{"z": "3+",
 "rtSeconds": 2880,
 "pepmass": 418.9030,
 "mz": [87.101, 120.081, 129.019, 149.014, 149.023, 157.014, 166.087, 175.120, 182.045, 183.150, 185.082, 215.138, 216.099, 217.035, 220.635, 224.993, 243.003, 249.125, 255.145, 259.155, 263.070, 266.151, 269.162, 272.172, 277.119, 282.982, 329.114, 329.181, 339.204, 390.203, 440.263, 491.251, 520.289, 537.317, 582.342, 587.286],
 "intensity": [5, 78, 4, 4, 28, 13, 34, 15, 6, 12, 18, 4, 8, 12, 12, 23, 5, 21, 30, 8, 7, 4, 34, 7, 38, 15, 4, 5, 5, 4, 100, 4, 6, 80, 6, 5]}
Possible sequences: {"FELTNIPPAPR": "99%"}
Modified residues: none | Formula: C58H91N15O16 | Error: +8.2 ppm | Matched intensity: 68% | Cleavages seen: 7 of 10 | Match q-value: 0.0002 | Neutral mass: 1253.687 Da
Peak assignments: F immonium = 120.081, y1 = 175.120, internal LT = 215.138, internal TN = 216.099, y4++ = 220.635, a2 = 249.125, y2-NH3 = 255.145, internal PPA = 266.151, y5++ = 269.162, y2 = 272.172, b2 = 277.119, internal LTN = 329.181, b3 = 390.203, y4 = 440.263, b4 = 491.251, y5-NH3 = 520.289, y5 = 537.317, b5-H2O = 587.286

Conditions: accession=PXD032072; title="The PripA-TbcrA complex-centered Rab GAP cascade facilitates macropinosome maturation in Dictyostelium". The biological material was derived from Dictyostelium discoideum. The proteins underwent trypsin digestion. Instrument: Q Exactive (fragmentation by HCD).